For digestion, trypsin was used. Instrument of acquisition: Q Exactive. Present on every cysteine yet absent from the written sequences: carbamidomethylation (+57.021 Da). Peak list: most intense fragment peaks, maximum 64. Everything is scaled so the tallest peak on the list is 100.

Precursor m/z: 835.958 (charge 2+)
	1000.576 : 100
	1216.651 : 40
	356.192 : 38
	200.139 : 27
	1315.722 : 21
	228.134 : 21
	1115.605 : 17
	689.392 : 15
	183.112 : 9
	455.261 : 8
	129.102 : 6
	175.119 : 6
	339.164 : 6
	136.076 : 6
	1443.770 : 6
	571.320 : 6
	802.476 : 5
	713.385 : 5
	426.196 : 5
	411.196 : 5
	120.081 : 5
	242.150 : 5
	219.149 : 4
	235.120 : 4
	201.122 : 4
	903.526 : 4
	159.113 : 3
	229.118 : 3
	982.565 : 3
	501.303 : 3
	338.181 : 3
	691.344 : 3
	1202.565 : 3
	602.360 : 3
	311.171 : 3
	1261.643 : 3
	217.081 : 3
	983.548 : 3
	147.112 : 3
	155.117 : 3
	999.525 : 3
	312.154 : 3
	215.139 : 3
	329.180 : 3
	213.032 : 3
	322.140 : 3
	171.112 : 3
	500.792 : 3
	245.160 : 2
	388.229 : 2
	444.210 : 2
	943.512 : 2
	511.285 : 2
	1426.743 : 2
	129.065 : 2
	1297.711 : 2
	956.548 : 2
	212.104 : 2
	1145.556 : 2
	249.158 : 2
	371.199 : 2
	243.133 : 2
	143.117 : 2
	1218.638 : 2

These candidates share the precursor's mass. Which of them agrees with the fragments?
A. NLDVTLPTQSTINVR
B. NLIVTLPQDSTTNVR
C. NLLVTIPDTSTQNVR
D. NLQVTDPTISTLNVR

D: NLQVTDPTISTLNVR.

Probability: 0.99
Identified fragments:
175.12	y1 +R
388.23	y3 +NV
602.36	y5 +TL
689.39	y6 +S
802.48	y7 +I
903.53	y8 +T
1000.58	y9 +P
500.79	y9++
1115.61	y10 +D
1216.65	y11 +T
1315.72	y12 +V
1443.77	y13 +Q
228.13	b2 +NL
356.19	b3 +Q
455.26	b4 +V
371.20	y3-NH3
982.57	y9-H2O
983.55	y9-NH3
1297.71	y12-H2O
1426.74	y13-NH3
713.39	y13-H2O++
338.18	b3-H2O
339.16	b3-NH3
200.14	a2
183.11	int. VT-H2O
201.12	int. VT
215.14	int. TI
217.08	int. TD
242.15	int. LQ
311.17	int. QVT-H2O
329.18	int. QVT
444.21	int. QVTD